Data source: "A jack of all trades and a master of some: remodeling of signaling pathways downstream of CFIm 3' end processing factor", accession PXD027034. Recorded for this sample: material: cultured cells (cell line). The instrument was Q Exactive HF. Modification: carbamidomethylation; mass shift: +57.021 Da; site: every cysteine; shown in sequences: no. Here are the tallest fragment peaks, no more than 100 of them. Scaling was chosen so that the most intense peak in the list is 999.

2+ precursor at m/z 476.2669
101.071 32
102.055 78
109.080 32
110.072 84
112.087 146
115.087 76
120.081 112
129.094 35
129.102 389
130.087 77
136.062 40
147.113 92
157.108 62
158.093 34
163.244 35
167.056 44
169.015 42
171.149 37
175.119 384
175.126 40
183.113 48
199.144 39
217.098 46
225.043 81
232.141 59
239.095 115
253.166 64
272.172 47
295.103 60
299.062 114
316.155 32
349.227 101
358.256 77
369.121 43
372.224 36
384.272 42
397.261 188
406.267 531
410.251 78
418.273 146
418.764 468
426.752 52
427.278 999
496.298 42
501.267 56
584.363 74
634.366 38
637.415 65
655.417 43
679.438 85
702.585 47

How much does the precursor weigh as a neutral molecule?
950.519 Da, found by subtracting 1.00728 from the m/z and multiplying the difference by 2.

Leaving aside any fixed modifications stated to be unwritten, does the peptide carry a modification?
Yes, list phosphorylation on S4.

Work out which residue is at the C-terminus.
R (arginine).

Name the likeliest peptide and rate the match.
- RIRS(ph)AIR | 99%

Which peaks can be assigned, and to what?
427.278 precursor-H3PO4²⁺, 175.119 y1, 112.087 imm R-NH3, 349.227 y6-H3PO4²⁺, 679.438 b6-H3PO4, 584.363 y5-H3PO4, 253.166 b2-NH3, 157.108 y1-H2O, 158.093 y1-NH3

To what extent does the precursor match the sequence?
Theory gives m/z 476.2660; the error is then +1.8 ppm.

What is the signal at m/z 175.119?
m/z 175.119, ion y1, the last residue (R), charge 1+.

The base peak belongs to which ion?
m/z 427.278, ion precursor-H3PO4²⁺, the whole peptide after loss of phosphoric acid.

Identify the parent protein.
Smoothelin (SMTN, P53814), residues 29 to 35.